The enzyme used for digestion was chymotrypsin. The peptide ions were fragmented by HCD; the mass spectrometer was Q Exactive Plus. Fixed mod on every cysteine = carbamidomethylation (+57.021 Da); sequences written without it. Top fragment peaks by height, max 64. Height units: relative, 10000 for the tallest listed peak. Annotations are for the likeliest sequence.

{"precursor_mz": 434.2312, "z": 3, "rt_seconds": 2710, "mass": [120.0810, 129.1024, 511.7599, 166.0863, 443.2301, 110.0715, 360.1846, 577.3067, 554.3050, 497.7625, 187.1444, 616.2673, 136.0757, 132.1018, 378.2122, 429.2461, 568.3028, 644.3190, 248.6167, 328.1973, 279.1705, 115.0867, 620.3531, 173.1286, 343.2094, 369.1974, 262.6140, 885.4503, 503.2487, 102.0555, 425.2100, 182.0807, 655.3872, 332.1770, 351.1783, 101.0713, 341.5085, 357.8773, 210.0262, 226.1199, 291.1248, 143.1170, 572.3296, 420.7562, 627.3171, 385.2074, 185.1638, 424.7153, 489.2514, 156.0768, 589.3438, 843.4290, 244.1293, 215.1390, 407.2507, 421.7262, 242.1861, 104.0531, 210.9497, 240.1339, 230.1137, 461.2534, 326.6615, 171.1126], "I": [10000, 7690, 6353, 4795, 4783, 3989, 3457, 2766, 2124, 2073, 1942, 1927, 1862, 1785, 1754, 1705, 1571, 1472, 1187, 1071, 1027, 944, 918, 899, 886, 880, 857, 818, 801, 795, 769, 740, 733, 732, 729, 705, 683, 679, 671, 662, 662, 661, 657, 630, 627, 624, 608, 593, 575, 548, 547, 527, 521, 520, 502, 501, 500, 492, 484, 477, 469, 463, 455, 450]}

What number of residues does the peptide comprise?
It has 11 residues.

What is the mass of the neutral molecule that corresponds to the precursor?
1299.672 Da; that is (m/z − 1.00728) times 3.

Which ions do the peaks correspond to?
y1 +F: 166.0863
y2 +L: 279.1705
y4 +RH: 572.3296
y5^2 +I: 343.2094
b6: 616.2673
b8 +IR: 885.4503
b8^2: 443.2301
b9^2 +H: 511.7599
b10^2 +L: 568.3028
b9-NH3^2: 503.2487
internal IRH: 407.2507
imm. E: 102.0555
imm. H: 110.0715
imm. F: 120.0810

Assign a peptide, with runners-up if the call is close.
SGREGEIRHLF
Reliability: secure, 99%

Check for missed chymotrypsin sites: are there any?
No cut occurred after L10, so the count is 1.

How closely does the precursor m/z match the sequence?
Since the calculated m/z is 434.2301, the error works out to +2.6 ppm.

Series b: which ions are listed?
b6, b8, b9 and b10.